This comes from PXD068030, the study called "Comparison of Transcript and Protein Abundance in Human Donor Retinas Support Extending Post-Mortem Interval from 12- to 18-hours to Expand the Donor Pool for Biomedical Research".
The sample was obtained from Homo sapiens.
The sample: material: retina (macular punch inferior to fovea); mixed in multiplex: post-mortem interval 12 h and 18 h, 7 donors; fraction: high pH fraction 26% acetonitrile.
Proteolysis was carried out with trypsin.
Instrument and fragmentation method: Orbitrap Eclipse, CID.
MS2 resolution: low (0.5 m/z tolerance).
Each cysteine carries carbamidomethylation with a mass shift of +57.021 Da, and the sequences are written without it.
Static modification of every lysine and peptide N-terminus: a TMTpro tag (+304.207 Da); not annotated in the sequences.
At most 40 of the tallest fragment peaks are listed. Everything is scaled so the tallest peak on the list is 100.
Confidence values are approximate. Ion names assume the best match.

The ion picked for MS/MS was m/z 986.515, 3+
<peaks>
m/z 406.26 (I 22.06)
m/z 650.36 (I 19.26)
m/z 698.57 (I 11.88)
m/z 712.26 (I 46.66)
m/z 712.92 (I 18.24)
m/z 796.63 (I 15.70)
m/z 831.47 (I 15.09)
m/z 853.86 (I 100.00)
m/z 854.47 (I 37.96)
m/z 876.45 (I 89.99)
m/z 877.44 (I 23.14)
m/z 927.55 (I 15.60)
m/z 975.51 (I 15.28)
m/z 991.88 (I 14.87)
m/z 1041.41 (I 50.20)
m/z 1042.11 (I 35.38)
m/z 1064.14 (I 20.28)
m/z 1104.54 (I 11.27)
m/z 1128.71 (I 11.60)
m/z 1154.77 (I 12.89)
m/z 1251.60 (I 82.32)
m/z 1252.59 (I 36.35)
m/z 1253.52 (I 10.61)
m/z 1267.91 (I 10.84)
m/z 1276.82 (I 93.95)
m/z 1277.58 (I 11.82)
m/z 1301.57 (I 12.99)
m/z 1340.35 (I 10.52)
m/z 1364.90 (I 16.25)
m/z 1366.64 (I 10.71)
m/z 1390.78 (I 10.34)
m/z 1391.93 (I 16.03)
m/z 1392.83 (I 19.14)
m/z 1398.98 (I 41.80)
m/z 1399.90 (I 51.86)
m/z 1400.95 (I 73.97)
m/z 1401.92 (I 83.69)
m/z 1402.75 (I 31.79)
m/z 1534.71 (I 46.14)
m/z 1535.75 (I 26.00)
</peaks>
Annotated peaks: 406.26 -> b1; 650.36 -> y5; 712.26 -> b7++; 796.63 -> b9++; 831.47 -> b5; 853.86 -> b10++; 876.45 -> y7; 877.44 -> y7 isotope; 927.55 -> b11++; 975.51 -> y8; 991.88 -> b12++; 1041.41 -> b13++; 1064.14 -> y15++; 1104.54 -> y9; 1128.71 -> y16++; 1154.77 -> b15++; 1251.60 -> y10; 1252.59 -> y10 isotope; 1276.82 -> y19++; 1366.64 -> y11; 1534.71 -> y13; 1535.75 -> y13 isotope
Rank 1: TPAQECKPADFEVPETFLNR
Probability correct: 99%
Monoisotopic mass: 2956.5250 Da | Cleavages seen: 10 of 19 | Organism: Homo sapiens